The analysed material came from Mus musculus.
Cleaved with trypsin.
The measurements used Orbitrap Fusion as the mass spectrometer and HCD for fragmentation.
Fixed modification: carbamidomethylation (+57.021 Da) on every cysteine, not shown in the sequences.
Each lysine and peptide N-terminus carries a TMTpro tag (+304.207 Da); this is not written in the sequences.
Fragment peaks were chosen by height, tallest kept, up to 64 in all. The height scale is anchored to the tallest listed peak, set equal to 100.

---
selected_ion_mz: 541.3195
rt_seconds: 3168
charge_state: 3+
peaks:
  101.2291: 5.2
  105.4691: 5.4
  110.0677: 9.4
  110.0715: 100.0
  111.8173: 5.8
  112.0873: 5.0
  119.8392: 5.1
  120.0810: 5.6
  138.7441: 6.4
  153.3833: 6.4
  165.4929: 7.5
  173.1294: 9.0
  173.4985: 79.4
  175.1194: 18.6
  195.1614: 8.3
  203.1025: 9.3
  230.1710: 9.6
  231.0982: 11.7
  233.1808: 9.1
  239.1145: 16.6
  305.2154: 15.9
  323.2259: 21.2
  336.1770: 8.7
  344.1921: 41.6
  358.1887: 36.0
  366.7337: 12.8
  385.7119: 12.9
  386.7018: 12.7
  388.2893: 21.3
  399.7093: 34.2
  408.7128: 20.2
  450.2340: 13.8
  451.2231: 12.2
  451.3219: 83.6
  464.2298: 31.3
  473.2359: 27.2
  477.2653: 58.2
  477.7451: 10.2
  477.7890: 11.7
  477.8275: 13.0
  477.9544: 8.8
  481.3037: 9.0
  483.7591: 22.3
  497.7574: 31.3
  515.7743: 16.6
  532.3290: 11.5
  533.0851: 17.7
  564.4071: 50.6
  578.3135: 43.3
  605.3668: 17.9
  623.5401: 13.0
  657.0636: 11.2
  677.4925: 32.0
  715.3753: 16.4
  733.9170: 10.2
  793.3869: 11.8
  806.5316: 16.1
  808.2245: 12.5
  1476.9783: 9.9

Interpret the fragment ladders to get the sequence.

The precursor has m/z 541.3195 and charge 3+, which gives a neutral mass of 1620.937 Da.

Here is the y series, read from the C-terminus and starting from water plus a proton (19.018):
y1 451.3219: +432.3041 = K(+304.21)
y2 564.4071: +113.0852 = L/I
y3 677.4925: +113.0854 = L/I
y4 806.5316: +129.0391 = E
The gap from the last y ion to the whole peptide (MH+) is 815.41, which corresponds to residues left unassigned

b ions, from the N-terminus, starting at a proton (1.007):
b2 477.2653: +476.2580 = a gap that fits D + G, after taking off the terminal +304.21 (order open)
b3 578.3135: +101.0482 = T
b4 715.3753: +137.0618 = H

Given the precursor mass, the b ion at 715.3753 and the y ion at 806.5316 break bonds that are 101.04 apart: T

Together the steps give <gap 476.2580>THTELLK, with each open stretch written as its mass. Mass does not tell L from I, so L stands for either.

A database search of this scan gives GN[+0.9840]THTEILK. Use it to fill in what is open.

[+304.2071]-GN[+0.9840] weighs 476.256, for the gap of 476.2580.
The whole peptide comes to 1620.933 Da, against 1620.937 measured.

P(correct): 0.98
Fragment assignments:
110.0715: H immonium
203.1025: int TE-CO
231.0982: int TE
239.1145: int TH
305.2154: whole tag
358.1887: b4++
399.7093: b5-H2O++
408.7128: b5++
451.3219: y1
464.2298: b6-H2O++
473.2359: b6++
477.2653: b2
564.4071: y2
578.3135: b3
677.4925: y3
715.3753: b4
806.5316: y4